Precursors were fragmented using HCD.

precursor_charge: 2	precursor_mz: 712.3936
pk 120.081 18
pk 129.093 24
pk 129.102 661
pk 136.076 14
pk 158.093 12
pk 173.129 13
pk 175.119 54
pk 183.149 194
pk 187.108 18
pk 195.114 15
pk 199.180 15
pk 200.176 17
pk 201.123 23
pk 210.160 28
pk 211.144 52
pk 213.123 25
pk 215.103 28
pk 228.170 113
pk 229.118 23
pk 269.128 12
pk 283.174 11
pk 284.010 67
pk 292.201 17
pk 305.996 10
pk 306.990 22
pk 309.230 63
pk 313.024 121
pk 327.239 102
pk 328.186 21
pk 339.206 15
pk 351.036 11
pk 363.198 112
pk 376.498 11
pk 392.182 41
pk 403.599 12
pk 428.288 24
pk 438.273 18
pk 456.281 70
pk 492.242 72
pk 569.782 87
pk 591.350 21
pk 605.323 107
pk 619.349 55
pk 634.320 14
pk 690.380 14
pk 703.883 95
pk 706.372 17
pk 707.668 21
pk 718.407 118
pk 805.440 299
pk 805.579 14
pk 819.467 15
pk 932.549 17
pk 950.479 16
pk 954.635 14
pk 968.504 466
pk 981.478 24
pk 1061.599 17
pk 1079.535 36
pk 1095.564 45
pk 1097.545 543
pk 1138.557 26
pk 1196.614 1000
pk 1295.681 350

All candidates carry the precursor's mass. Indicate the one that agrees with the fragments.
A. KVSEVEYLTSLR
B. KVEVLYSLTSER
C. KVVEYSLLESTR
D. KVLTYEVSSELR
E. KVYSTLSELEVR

The answer is C.

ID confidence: very high
Assigned peaks:
136.076: Imm-Y
158.093: y1-NH3
173.129: SL-CO internal
175.119: y1
200.176: a2
201.123: SL internal
210.160: b2-H2O
211.144: b2-NH3
228.170: b2
229.118: VE internal
309.230: b3-H2O
327.239: b3
328.186: VVE internal
363.198: y3
392.182: VEY internal
428.288: a4
438.273: b4-H2O
456.281: b4
492.242: y4
591.350: a5
605.323: y5
619.349: b5
703.883: p-NH3++
706.372: b6
718.407: y6
805.440: y7
819.467: b7
932.549: b8
968.504: y8
1079.535: y9-H2O
1097.545: y9
1196.614: y10
1295.681: y11